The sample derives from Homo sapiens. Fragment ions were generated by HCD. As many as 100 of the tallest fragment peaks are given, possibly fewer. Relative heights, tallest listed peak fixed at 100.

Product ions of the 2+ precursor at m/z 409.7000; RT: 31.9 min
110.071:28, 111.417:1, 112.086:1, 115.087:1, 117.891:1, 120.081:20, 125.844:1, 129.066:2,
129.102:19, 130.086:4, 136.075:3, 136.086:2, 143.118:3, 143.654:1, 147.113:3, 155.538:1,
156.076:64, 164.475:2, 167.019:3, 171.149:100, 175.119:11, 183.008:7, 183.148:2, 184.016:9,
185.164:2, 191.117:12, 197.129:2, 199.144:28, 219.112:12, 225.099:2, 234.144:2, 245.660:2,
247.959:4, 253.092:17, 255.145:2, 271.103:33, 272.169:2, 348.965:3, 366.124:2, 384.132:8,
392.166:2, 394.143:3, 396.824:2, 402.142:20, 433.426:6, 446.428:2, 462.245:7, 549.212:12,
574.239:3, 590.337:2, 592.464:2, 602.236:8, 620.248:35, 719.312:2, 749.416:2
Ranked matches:
1) VVAFMDH	0.90
Mods: none
Formula: C37H55N9O10S
Precursor mass error: +7.6 ppm
Explained intensity: 76%
Backbone bonds with an ion: 6 of 6
Observed mass: 817.385 Da
Order not shown by the fragments: none
Labelled peaks:
ion	m/z
y1	156.08
y2	271.10
y3	402.14
y4	549.21
y5	620.25
y6	719.31
b2	199.14
y2-H2O	253.09
y3-H2O	384.13
y5-H2O	602.24
a2	171.15
int. AF-CO	191.12
int. AF	219.11
int. FMD	394.14
immonium H	110.07
immonium F	120.08